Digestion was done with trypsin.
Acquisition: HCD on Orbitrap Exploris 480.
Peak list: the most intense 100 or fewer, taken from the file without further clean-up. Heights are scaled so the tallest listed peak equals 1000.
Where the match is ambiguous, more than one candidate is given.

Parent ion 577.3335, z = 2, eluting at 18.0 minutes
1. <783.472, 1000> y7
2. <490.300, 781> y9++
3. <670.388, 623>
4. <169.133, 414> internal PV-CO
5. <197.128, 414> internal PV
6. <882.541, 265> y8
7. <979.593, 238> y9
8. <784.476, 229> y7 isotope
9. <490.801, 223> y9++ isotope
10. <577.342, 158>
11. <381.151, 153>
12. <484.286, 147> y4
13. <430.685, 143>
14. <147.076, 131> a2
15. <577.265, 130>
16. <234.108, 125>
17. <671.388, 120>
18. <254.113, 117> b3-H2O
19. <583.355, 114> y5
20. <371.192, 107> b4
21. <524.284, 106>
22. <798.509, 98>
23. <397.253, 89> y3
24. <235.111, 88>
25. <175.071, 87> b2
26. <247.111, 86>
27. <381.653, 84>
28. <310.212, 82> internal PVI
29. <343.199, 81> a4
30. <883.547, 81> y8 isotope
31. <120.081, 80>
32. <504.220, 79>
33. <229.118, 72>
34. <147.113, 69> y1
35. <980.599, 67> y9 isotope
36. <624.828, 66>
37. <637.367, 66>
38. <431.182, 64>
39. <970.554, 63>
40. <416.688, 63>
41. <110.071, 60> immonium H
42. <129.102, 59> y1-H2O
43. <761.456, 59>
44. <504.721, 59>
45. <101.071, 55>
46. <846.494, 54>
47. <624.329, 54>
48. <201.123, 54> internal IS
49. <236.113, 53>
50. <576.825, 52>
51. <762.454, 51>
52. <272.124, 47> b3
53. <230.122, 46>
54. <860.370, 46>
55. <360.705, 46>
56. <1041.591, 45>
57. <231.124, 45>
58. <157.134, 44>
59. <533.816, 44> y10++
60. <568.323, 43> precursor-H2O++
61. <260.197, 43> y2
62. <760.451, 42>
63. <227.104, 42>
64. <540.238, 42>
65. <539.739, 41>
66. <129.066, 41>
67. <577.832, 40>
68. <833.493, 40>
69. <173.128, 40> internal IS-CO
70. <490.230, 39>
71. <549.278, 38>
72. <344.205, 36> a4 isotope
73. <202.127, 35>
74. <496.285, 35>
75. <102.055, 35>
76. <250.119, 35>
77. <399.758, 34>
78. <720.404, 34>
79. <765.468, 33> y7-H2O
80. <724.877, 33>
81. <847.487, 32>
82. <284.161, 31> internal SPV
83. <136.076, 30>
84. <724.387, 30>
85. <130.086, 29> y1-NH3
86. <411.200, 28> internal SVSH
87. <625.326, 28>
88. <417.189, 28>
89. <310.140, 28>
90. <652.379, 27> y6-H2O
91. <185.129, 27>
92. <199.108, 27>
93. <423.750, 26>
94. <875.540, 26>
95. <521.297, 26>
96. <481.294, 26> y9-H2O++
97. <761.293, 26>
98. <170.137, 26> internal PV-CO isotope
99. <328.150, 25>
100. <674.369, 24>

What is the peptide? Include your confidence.
SSPVISVSHLK (confident)